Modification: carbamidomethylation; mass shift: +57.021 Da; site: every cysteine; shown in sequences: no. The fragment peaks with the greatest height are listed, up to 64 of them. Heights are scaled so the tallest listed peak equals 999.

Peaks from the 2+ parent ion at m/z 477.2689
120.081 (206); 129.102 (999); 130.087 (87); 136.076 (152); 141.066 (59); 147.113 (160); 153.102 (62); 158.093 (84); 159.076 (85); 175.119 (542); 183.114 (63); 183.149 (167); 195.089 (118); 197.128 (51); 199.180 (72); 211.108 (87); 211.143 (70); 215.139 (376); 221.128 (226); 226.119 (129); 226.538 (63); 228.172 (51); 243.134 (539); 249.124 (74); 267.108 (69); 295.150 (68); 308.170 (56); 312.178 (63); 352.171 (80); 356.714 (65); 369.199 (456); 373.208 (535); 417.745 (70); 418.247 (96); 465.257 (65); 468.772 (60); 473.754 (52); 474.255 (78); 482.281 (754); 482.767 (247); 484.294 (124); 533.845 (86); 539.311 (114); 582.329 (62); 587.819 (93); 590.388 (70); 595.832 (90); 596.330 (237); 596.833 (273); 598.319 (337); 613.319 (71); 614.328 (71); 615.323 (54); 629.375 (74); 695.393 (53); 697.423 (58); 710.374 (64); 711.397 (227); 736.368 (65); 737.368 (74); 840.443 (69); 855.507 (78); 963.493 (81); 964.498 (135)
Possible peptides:
#1 IEIPQPEK	confident, 99%
Modified residues: none
Theoretical neutral mass: 952.5229 Da
Cleavages seen: 5 of 7
Peptide ends: one end was not made by the enzyme
Annotation:
| m/z | ion |
|---|---|
| 129.10 | y(1)-H2O |
| 130.09 | y(1)-NH3 |
| 147.11 | y(1) |
| 215.14 | a(2) |
| 243.13 | b(2) |
| 373.21 | y(3) |
| 598.32 | y(5) |
| 711.40 | y(6) |
| 840.44 | y(7) |

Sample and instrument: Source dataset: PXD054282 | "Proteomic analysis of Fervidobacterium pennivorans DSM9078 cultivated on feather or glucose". Organism of origin: Fervidobacterium pennivorans DSM 9078. Sample conditions: strain: DSM 9078; genome: CP003260. Protease: trypsin. Note that the instrument was Orbitrap Exploris 480.